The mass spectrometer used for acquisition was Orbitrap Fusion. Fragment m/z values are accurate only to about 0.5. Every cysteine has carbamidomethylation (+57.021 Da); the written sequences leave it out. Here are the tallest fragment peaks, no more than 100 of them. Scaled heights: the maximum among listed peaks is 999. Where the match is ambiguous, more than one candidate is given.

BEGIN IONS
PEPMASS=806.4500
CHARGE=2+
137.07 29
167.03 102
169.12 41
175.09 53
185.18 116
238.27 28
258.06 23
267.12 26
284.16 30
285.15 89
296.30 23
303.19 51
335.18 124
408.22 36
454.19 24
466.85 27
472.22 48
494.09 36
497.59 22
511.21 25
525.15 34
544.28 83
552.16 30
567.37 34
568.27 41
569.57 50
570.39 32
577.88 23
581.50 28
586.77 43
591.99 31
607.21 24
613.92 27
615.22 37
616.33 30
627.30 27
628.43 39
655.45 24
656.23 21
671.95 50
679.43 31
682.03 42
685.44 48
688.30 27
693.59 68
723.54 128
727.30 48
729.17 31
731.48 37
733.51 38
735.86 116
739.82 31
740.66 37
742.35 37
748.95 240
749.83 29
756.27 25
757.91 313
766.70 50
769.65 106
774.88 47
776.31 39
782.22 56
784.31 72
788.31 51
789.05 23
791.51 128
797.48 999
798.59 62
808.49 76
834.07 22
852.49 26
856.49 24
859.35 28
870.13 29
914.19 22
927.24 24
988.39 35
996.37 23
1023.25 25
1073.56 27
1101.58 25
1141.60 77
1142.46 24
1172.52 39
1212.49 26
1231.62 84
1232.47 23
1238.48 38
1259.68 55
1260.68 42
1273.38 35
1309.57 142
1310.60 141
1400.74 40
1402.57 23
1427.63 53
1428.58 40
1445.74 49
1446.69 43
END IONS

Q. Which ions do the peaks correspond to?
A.
185.18  y1 +R[Label:13C(6)15N(4)]
511.21  y5
685.44  y7 +SS
1141.60  y13
1309.57  y15 +PA
1445.74  y16 +K[Label:13C(6)15N(2)]
723.54  y16 2+
303.19  b2 +R[Label:13C(6)15N(4)]K[Label:13C(6)15N(2)]
856.49  b9
1101.58  b12 +ASS
1259.68  b14 +SA
167.03  y1-H2O
335.18  y3-H2O
285.15  b2-H2O
454.19  b4-NH3
1073.56  a12
1231.62  a14
797.48  precursor-H2O 2+
1142.46  y13 13C
1260.68  b14 13C
1310.60  y15 13C
1446.69  y16 13C

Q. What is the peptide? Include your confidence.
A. R[Label:13C(6)15N(4)]K[Label:13C(6)15N(2)]PASGGLAASSSAPAR[Label:13C(6)15N(4)]
ID confidence: high
Alternatives: n/a

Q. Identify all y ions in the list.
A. y1, y5, y7, y13, y15 and y16.

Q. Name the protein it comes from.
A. DNA mismatch repair protein Msh3 (MSH3, P20585), residues 4 to 20.

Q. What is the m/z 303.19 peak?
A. Ion b2 is the peak at m/z 303.19: the first 2 residues (RK), charge 1+.